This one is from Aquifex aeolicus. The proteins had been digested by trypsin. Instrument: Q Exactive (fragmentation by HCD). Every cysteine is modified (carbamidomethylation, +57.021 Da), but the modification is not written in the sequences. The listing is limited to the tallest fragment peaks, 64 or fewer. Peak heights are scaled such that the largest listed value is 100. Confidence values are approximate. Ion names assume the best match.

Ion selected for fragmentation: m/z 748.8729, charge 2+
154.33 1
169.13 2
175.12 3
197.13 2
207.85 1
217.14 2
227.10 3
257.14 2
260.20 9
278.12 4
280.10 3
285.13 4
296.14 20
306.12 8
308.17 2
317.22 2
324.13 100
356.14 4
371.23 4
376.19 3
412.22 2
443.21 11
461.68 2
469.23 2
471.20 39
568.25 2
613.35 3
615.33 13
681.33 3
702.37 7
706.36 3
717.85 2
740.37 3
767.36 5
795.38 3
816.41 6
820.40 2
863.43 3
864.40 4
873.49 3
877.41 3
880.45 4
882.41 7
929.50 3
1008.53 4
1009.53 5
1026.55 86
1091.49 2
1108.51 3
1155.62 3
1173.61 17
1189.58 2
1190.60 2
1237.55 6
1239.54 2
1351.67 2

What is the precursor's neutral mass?
Computed: 1495.731 Da. Method: (m/z − 1.00728) × 2.

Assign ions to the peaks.
227.10  internal-PE
257.14  internal-HF-28
260.20  y2
285.13  internal-HF
296.14  a3
306.12  b3-18
324.13  b3
356.14  internal-PEE
371.23  y3-18
412.22  internal-PINS
443.21  a4
469.23  internal-PEEL
471.20  b4
568.25  b5
615.33  y5
681.33  b6
702.37  y6
706.36  y12^2+
740.37  precursor-17^2+
795.38  b7
816.41  y7
864.40  b8-18
882.41  b8
929.50  y8
1008.53  y9-18
1009.53  y9-17
1026.55  y9
1091.49  b10-17
1108.51  b10
1155.62  y10-18
1173.61  y10
1237.55  b11

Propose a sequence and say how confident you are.
- (+27.99)-GTHFPINSPEELK: 0.85

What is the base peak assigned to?
Identity of m/z 324.13: b3 - the first 3 residues (GTH), charge 1+.

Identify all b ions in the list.
b3, b4, b5, b6, b7, b8, b10 and b11.

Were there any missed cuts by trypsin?
No missed sites.